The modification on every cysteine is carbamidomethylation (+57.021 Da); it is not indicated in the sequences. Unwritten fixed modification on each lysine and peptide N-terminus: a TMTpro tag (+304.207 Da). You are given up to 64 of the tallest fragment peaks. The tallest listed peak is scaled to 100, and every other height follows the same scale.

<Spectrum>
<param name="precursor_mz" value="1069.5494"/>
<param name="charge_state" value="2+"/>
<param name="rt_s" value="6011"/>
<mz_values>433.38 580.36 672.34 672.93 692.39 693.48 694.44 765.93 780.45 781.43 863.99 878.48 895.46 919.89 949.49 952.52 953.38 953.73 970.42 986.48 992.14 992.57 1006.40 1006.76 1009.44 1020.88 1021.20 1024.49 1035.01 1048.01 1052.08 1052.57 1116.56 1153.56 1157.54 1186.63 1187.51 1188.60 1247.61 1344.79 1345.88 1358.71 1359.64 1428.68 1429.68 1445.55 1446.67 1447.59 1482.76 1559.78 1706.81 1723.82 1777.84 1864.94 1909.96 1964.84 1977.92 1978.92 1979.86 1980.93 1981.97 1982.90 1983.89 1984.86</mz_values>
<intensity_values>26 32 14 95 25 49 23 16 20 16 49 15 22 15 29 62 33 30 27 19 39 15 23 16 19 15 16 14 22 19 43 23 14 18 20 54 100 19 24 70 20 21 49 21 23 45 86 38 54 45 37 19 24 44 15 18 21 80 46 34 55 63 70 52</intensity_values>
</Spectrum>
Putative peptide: GAFLSGDYMTVFEQIR
Probability: 0.90
Modified residues: only the fixed ones
Theoretical neutral mass: 2137.0839 Da
Precursor error: +0.2 ppm
Intensity explained: 25%
Bond coverage: 6 of 15
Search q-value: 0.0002
Protein match: Deoxyribose-phosphate aldolase (KY5_5046c, A0A291QF07)
Organism: Streptomyces formicae
Measured neutral mass: 2137.084 Da
Peak assignments: b2 at 433.38, b3 at 580.36, y5 at 692.39, b4 at 693.48, b4 isotope at 694.44, b5 at 780.45, b7 at 952.52, b7 isotope at 953.38, y9 at 1186.63, y11 at 1358.71, y12-17 or b11-18 at 1428.68, y12 at 1445.55, b11 at 1446.67, b11 isotope at 1447.59

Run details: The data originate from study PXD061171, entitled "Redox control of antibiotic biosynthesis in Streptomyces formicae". The sample material stems from Streptomyces formicae. The study examines how the formicamycin biosynthetic gene cluster in Streptomyces formicae is regulated by its pathway-specific regulators, including the redox-sensitive MarR-family repressor ForJ. Whole-cell proteomics compared wild type with a forJ deletion mutant grown on solid medium, using TMT16plex multiplexing with high-pH reversed-phase fractionation. Conditions of this sample: material: whole-cell biomass; medium: SFM agar; time: 5 days growth. enzyme=trypsin. The fragmentation method was CID, and the measurements were made on Orbitrap Eclipse. Fragments were measured at unit resolution, so match them within 0.5 m/z.